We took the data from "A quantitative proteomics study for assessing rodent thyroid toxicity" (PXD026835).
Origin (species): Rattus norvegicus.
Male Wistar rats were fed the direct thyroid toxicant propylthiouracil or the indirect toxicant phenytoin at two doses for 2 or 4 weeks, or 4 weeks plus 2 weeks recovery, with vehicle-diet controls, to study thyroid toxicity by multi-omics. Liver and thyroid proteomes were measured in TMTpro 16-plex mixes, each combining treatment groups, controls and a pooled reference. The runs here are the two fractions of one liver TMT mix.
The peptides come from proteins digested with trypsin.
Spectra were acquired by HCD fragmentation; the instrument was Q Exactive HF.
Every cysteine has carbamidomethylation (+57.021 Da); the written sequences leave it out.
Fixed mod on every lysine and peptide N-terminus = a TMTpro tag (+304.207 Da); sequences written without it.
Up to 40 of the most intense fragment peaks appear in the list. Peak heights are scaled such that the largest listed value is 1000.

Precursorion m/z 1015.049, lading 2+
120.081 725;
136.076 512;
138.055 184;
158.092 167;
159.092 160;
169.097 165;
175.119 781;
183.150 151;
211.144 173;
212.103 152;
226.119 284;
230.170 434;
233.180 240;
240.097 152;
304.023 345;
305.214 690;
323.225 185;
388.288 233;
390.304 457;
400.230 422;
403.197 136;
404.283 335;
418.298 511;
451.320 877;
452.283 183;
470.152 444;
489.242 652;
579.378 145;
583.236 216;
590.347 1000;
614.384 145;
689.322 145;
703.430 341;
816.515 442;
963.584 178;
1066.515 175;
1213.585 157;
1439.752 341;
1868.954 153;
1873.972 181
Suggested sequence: LGDLLFYTIAEGQER - 0.99
Mods: only the fixed ones
Formula: C86[13C]7H146N20[15N]2O28
Theoretical neutral mass: 2028.0852 Da
Explained intensity: 54%
Backbone bonds with an ion: 8 of 14
Observed mass: 2028.083 Da
Ions assigned: 120.08 -> imm(F), 136.08 -> imm(Y), 158.09 -> y1-17, 175.12 -> y1, 305.21 -> cleaved tag, 390.30 -> a1, 418.30 -> b1, 489.24 -> y4, 590.35 -> b3, 689.32 -> y6, 703.43 -> b4, 816.52 -> b5, 963.58 -> b6, 1066.52 -> y9, 1213.59 -> y10, 1439.75 -> y12